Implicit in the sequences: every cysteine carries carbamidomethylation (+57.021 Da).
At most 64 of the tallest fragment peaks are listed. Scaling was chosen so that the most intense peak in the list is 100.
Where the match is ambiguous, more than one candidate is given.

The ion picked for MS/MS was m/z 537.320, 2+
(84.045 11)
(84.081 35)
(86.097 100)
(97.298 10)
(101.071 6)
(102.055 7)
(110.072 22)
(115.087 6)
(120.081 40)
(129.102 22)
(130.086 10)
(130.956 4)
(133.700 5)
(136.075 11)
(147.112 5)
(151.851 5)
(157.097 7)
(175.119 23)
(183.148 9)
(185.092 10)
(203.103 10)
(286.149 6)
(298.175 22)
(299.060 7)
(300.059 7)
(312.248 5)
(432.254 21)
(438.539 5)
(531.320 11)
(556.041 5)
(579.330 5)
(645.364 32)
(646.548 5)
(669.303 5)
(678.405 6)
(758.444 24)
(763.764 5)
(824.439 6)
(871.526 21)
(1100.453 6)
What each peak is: 175.119: y(1), 432.254: y(4), 531.320: y(5), 645.364: y(6), 758.444: y(7), 871.526: y(8), 203.103: b(2), 185.092: b(2)-H2O, 298.175: b(3)-H2O, 86.097: immonium L/I
Peptide call: TTLLNVLSGR - 99%
Elemental formula: C46H84N14O15
Theoretical neutral mass: 1072.6241 Da
Cleavages seen: 6 of 9
Precursor neutral mass: 1072.625 Da
Residues whose order the peaks leave open: L7-G9

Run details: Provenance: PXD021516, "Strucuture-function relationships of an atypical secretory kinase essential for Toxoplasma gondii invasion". The specimen is from Toxoplasma gondii GT1. enzyme=trypsin. The data come from Q Exactive Plus.